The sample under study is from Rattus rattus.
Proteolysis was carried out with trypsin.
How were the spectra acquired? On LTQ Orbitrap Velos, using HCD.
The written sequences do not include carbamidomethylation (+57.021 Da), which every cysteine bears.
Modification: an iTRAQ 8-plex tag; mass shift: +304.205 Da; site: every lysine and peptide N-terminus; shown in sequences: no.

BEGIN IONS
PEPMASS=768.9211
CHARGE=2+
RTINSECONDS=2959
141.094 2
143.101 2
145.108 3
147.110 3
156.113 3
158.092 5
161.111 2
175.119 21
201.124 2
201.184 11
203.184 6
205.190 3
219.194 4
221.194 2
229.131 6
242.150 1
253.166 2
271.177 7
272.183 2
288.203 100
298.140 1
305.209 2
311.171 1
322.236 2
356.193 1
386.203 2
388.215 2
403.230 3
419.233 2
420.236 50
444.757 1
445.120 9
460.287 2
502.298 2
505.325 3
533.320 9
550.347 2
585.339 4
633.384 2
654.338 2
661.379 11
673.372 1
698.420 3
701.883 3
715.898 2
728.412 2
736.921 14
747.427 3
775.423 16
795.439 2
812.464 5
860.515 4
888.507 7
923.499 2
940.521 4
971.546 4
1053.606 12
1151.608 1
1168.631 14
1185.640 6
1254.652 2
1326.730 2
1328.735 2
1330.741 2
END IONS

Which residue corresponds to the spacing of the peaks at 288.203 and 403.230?
The distance between the peaks is 115.027, which fits the residue mass of aspartate (D), 115.027.

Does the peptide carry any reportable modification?
Yes. On the peptide: oxidation on M6.

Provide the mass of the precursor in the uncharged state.
A neutral mass of 1535.828 Da follows from (m/z − 1.00728) × 2.

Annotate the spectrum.
y1 +R	175.12
y2 +L	288.20
y3 +D	403.23
y4 +V	502.30
b1 +D	420.24
b2 +L	533.32
b3 +Q	661.38
b4 +N	775.42
b5 +L	888.51
y1-NH3	158.09
y2-NH3	271.18
y3-NH3	386.20
y5-CH4SO	585.34
y6-CH4SO	698.42
y7-CH4SO	812.46
y8-CH4SO	940.52
y9-CH4SO	1053.61
b6-CH4SO	971.55
b8-CH4SO	1185.64
a2	505.33
a3	633.38
a4	747.43
a5	860.52
prec-CH4SO++	736.92
internal-LQ	242.15
internal-LQN	356.19
cleaved tag	305.21
y2-NH3 iso1	272.18

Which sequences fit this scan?
DLQNLM[+15.9949]VDLR
Confidence: 0.99
Alternative assignments: none

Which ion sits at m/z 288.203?
The ion y2 accounts for m/z 288.203: the last 2 residues (LR), charge 1+.

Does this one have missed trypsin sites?
No site was missed.